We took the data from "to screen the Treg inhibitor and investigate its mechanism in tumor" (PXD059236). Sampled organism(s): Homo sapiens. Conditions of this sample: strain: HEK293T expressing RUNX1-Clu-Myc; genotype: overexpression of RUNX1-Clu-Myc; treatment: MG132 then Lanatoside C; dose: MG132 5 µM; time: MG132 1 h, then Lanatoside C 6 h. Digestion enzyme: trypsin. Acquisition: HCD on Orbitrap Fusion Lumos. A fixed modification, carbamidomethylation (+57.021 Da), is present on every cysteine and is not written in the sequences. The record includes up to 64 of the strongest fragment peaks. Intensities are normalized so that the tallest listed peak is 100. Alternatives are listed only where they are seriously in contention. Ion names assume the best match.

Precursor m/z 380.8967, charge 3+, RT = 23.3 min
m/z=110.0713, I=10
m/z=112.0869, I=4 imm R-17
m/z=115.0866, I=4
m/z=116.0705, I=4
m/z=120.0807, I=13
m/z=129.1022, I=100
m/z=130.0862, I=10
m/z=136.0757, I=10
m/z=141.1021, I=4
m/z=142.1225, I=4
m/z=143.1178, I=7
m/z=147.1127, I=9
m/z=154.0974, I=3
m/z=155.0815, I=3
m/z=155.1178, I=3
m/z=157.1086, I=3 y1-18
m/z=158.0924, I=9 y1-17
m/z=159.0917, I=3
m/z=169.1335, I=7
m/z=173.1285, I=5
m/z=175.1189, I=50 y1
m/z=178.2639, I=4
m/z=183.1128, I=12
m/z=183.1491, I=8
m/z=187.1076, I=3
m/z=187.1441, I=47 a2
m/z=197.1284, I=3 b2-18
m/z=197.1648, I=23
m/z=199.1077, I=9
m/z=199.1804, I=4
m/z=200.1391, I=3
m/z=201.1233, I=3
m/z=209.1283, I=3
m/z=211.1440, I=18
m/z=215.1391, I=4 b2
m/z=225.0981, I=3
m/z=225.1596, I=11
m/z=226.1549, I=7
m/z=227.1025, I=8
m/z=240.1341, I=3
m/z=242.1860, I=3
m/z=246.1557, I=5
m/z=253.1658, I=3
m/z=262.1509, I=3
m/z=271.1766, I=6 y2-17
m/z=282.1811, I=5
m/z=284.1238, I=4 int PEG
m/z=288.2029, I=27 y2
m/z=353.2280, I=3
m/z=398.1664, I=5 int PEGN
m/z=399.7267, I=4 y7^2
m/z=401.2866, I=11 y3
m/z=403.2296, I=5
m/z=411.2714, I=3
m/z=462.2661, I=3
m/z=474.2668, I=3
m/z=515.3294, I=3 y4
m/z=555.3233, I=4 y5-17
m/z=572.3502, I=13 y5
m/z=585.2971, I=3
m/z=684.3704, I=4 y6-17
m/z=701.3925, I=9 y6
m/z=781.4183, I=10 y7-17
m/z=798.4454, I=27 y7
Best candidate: TLKPEGNILR (confident, 99%)
PTMs: none
Calculated mass: 1139.6663 Da
Bond coverage: 8 of 9
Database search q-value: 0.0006
From protein: Ribosome biogenesis protein NOP53 (NOP53, Q9NZM5)
Position in protein: 430-439
Precursor neutral mass: 1139.668 Da
Stretches of unproven order: T1-L2